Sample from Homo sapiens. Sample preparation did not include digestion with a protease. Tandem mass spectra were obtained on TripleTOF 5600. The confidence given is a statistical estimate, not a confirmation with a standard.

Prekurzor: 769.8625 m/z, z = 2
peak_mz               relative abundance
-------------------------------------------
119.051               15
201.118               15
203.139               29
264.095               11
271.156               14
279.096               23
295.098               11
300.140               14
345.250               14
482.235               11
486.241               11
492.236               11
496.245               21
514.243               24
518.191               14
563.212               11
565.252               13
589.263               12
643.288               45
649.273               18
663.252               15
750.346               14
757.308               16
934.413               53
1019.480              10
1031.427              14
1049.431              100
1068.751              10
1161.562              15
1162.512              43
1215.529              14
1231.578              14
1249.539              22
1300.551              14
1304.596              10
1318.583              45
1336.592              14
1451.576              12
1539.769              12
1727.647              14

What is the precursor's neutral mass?
With 1.00728 as the proton mass, (m/z − 1.00728) × 2 = 1537.710 Da.

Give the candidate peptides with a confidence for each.
DPSTLEQYDLSSLA
Estimated probability: 0.98

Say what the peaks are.
y2 at 203.139, b5 at 514.243, b6 at 643.288, b8 at 934.413, b9 at 1049.431, b10 at 1162.512, b11 at 1249.539, b12 at 1336.592, y7-H2O at 750.346, b5-H2O at 496.245, b9-H2O at 1031.427, b12-H2O at 1318.583, int(YD) at 279.096

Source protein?
Cation-independent mannose-6-phosphate receptor (IGF2R, P11717), residues 771 to 784.

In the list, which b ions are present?
b5, b6, b8, b9, b10, b11 and b12.